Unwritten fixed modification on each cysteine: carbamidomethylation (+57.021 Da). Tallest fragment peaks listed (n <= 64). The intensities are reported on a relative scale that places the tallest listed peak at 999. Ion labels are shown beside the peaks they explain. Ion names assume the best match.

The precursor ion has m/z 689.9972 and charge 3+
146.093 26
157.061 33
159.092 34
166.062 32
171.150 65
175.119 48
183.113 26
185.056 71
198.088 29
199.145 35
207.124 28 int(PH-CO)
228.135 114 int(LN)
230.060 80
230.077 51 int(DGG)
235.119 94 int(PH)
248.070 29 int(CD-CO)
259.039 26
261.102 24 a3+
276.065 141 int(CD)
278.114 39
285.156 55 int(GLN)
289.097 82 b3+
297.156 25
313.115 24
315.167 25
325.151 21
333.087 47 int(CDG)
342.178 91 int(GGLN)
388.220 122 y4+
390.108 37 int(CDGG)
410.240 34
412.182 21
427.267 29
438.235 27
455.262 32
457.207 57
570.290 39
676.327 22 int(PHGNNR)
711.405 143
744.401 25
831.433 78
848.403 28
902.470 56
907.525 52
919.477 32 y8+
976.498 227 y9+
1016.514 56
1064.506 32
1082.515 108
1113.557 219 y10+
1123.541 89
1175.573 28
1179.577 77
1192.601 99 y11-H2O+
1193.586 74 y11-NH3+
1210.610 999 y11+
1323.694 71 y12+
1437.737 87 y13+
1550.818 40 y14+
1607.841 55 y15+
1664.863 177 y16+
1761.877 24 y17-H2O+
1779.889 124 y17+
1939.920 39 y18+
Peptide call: GACDGGLNIPHGNNRFPGSK [near certain]
Mods: only the fixed ones | Formula: C86H134N30O28S | Theoretical neutral mass: 2066.9705 Da | Mass error: -0.3 ppm | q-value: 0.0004 | Precursor neutral mass: 2066.970 Da | Order not shown by the fragments: G1-A2, N13-F16, P17-K20

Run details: Sample organism: Plasmodium falciparum 3D7. The study asks whether Plasmodium falciparum has a Mediator complex. It identifies interaction partners of the conserved Mediator subunit PfMed31 by co-immunoprecipitation of HA-tagged PfMed31 from parasites, followed by mass spectrometry. Only one pull-down run is deposited. Experimental condition: strain: 3D7; genotype: PfMed31 HA-tagged; treatment: bait: PfMed31-HA. The digest was prepared with trypsin. Data acquired on Q Exactive.